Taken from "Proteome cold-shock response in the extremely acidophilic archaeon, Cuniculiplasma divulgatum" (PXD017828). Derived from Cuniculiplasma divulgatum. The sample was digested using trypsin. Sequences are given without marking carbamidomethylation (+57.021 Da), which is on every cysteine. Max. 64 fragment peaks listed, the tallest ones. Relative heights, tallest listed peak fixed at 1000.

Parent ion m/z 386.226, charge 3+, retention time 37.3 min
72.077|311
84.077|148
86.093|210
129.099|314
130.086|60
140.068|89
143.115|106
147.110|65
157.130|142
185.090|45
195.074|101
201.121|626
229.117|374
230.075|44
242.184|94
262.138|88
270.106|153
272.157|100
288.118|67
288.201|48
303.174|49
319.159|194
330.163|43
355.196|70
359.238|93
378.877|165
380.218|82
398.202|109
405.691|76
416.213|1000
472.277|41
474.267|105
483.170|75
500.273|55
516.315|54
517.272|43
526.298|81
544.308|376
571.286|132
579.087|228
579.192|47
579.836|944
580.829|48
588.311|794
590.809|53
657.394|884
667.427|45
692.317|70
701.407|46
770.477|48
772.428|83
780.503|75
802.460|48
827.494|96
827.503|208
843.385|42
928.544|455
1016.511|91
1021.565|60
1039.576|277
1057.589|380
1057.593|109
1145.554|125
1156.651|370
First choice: VETGIIKPGDK
Match confidence: near certain, 99%
Mods: none
Chemical formula: C51H89N13O17
Theoretical neutral mass: 1155.6499 Da
Matched intensity: 52%
Bond coverage: 10 of 10
Species: Cuniculiplasma divulgatum
Precursor neutral mass: 1155.656 Da
Fragment assignments: 147.110 (y1) | 262.138 (y2) | 319.159 (y3) | 416.213 (y4) | 544.308 (y5) | 657.394 (y6) | 770.477 (y7) | 827.494 (y8) | 928.544 (y9) | 1057.589 (y10) | 229.117 (b2) | 330.163 (b3) | 500.273 (b5) | 130.086 (y1-17) | 398.202 (y4-18) | 526.298 (y5-18) | 1039.576 (y10-18) | 201.121 (a2) | 472.277 (a5) | 380.218 (parent-18(3+)) | 1156.651 (parent) | 242.184 (internal IK) | 270.106 (internal PGD) | 288.118 (internal ETG)